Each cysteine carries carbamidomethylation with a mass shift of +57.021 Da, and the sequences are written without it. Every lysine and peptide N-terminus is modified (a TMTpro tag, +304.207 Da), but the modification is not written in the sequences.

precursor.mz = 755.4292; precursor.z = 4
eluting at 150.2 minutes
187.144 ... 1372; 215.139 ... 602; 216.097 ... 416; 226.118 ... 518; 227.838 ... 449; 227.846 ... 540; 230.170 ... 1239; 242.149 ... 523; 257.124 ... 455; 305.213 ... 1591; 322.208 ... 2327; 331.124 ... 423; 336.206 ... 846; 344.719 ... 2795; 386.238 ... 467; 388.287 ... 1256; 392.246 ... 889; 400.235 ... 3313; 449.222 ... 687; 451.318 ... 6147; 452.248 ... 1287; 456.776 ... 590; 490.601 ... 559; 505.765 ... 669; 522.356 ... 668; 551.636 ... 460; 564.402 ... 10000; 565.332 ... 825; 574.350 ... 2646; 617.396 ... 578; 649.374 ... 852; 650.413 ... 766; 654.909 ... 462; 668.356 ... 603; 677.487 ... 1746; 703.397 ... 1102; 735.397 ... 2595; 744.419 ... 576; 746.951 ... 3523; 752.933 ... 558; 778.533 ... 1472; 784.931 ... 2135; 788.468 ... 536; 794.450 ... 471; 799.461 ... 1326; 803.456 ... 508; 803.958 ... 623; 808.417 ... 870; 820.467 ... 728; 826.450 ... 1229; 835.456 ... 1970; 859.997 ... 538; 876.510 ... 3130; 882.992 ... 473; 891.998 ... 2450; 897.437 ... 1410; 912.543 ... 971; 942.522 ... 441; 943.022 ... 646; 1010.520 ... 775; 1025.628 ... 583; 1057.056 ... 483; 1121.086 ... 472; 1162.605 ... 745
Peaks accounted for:
m/z 451.318: y1
m/z 564.402: y2
m/z 677.487: y3
m/z 778.533: y4
m/z 452.248: b1
m/z 565.332: b2
m/z 808.417: b4
m/z 649.374: b6++
m/z 735.397: b8++
m/z 784.931: b9++
m/z 835.456: b10++
m/z 891.998: b11++
m/z 942.522: b12++
m/z 1057.056: b14++
m/z 1121.086: b16++
m/z 744.419: b4-CH4SO
m/z 826.450: b10-H2O++
m/z 882.992: b11-H2O++
m/z 1162.605: b17-H2O++
m/z 187.144: int(TI-CO)
m/z 215.139: int(TI)
m/z 216.097: int(TN)
m/z 242.149: int(IQ)
m/z 331.124: int(TND)
m/z 305.213: whole tag
m/z 943.022: b12++ iso1
Hits: {"M(ox)IQDGKGDVTITNDGATILK": "confident"}
Mods: oxidation on M1; Calculated mass: 3017.6889 Da; Explained intensity: 51%; Backbone bonds with an ion: 14 of 19; Source protein: T-complex protein 1 subunit delta (CCT4, P50991); Residues: 60-79; Taxon: Homo sapiens

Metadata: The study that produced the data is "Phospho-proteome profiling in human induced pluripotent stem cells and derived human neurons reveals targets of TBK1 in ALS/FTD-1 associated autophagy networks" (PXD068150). The sample was taken from Homo sapiens. Experimental condition: method: TMTpro 18-plex, Orbitrap HCD MS2. The digest was prepared with trypsin. Fragmentation technique: HCD.